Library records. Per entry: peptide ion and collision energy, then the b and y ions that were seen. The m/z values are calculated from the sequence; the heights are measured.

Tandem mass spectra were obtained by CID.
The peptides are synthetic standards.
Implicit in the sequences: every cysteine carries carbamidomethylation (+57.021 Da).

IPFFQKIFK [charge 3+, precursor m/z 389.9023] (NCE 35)
211.14 10 b2
479.28 140 y7(2+)
527.81 999 y8(2+)

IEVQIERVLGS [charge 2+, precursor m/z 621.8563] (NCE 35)
243.13 193 b2
276.16 97 y3
342.20 97 b3
375.22 64 y4
387.23 16 y7(2+)
434.75 290 b7(2+)
451.26 64 y8(2+)
470.26 274 b4
484.28 999 b8(2+)
500.79 226 y9(2+)
531.32 258 y5
540.82 983 b9(2+)
565.31 435 y10(2+)
569.33 919 b10(2+)
583.34 210 b5
660.37 370 y6
712.39 97 b6
773.45 274 y7
868.49 226 b7
901.51 210 y8
967.56 951 b8
1000.58 258 y9
1080.64 290 b9
1129.62 16 y10
1137.66 16 b10

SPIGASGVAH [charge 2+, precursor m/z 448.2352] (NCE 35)
156.08 100 y1
185.09 110 b2
227.11 60 y2
298.18 210 b3
299.65 30 y7(2+)
326.18 20 y3
355.20 100 b4
356.19 300 y8(2+)
383.20 140 y4
404.72 330 y9(2+)
426.23 160 b5
470.24 250 y5
513.27 60 b6
541.27 210 y6
598.29 999 y7
669.36 30 b8
711.38 260 y8
740.39 70 b9

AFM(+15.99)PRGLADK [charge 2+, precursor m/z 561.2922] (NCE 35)
262.14 250 y2
366.15 125 b3
452.24 874 y8(2+)
503.28 125 y5
525.77 250 y9(2+)
756.44 999 y7
789.41 250 b7
860.44 375 b8
903.47 250 y8
975.47 874 b9

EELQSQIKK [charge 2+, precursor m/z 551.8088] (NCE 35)
259.09 222 b2
275.21 222 y2
388.29 111 y3
422.77 999 y7(2+)
487.29 333 y8(2+)
516.35 111 y4
603.38 777 y5
731.44 444 y6
828.41 111 b7
844.53 444 y7

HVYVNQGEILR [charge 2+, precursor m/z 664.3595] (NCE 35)
237.13 160 b2
400.20 40 b3
401.29 30 y3
499.27 50 b4
587.35 60 y5
595.83 20 y10(2+)
613.31 20 b5
715.41 30 y6
741.37 20 b6
829.45 160 y7
927.43 20 b8
928.52 160 y8
1040.52 10 b9
1091.58 999 y9
1153.60 20 b10
1190.65 70 y10

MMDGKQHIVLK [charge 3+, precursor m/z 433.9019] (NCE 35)
147.11 20 y1
260.20 20 y2
263.09 60 b2
359.27 40 y3
378.12 30 b3
414.68 30 b7(2+)
461.80 200 y8(2+)
471.22 40 b8(2+)
472.35 40 y4
519.31 999 y9(2+)
520.75 50 b9(2+)
563.23 20 b5
577.30 100 b10(2+)
584.83 959 y10(2+)
609.41 10 y5
737.47 10 y6